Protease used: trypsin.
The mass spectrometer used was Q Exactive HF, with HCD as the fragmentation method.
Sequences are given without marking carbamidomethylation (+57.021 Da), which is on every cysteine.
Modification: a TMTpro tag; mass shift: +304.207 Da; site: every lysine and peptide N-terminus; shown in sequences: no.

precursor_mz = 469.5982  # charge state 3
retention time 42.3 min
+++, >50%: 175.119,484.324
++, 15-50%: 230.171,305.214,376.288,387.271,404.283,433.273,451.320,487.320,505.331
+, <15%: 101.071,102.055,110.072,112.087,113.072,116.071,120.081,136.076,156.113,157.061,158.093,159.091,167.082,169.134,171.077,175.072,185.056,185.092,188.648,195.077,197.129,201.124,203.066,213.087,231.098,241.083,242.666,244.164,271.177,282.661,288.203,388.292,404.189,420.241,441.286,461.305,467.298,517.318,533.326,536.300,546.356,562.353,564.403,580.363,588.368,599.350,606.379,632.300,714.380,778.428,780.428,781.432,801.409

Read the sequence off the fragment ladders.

At charge 3+, a precursor m/z of 469.5982 gives a neutral mass of 1405.773 Da.

Series: y; read from: C-terminus; start: water plus a proton (19.018):
y1 175.119: +156.101 = R
y2 288.203: +113.084 = L/I
y3 387.271: +99.068 = V
y4 484.324: +97.053 = P
y5 599.350: +115.026 = D
y6 714.380: +115.030 = D
y7 801.409: +87.029 = S
From the final y ion to the full peptide (MH+): 605.37 = an unread stretch

b fragments, read from the N-terminus, starting with one proton (1.007):
b1 404.283: +403.276 = V with the terminal +304.21
b2 505.331: +101.048 = T
b3 606.379: +101.048 = T

Record: peptide VTTSDDPVIR, matched; mass 1405.774 Da, calculated. The steps do not tell L from I, so the letters chosen there are not shown by the ladders.

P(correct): 99%
Fragment ions: 175.119: y1 | 288.203: y2 | 387.271: y3 | 484.324: y4 | 242.666: y4(2+) | 599.350: y5 | 714.380: y6 | 801.409: y7 | 404.283: b1 | 505.331: b2 | 606.379: b3 | 158.093: y1-17 | 271.177: y2-17 | 467.298: y4-17 | 487.320: b2-18 | 588.368: b3-18 | 376.288: a1 | 169.134: internal PV-28 | 175.072: internal SD-28 | 185.056: internal SD-18 | 185.092: internal DP-28 | 197.129: internal PV | 203.066: internal SD | 213.087: internal DP | 112.087: imm(R-17) | 305.214: intact tag